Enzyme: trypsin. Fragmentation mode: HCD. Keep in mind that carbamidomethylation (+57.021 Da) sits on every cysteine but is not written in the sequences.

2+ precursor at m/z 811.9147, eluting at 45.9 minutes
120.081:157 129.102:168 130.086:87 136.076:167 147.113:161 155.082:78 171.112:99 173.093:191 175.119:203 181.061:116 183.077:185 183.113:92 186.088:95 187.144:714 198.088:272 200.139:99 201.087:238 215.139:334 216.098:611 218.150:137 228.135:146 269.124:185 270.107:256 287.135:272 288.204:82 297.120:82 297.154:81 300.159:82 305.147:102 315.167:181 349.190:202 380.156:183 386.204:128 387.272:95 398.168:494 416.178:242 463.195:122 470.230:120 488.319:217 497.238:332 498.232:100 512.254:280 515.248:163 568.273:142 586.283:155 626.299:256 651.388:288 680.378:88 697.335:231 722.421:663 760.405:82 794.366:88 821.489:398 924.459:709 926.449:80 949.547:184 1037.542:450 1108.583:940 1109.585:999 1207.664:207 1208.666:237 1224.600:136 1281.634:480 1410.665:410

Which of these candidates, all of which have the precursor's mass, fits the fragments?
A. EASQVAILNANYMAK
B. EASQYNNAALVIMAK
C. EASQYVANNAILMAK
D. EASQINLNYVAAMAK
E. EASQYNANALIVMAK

The peptide is EASQVAILNANYMAK (A). b and y ions with a match: 13 for A, 6 for B, 6 for C, 6 for D and 6 for E.

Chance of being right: 0.99
Peak labels:
mz,ion
1109.585,y10 13C
1108.583,y10
924.459,y8
216.098,internal-SQ
398.168,b4-H2O
1037.542,y9
497.238,b5-H2O
512.254,y4
198.088,internal-SQ-H2O
287.135,internal-ASQ
270.107,b3-H2O
626.299,y5
416.178,b4
201.087,b2
697.335,y6
349.190,y3
173.093,a2
269.124,internal-ASQ-H2O
183.077,b2-H2O
315.167,internal-SQV
129.102,y1-H2O
136.076,imm(Y)
515.248,b5
147.113,y1
586.283,b6
228.135,internal-QV
568.273,b6-H2O
218.150,y2
386.204,internal-ASQV
463.195,internal-NANY
171.112,internal-VA
200.139,y2-H2O
186.088,internal-NA
130.086,y1-NH3
297.154,internal-SQV-H2O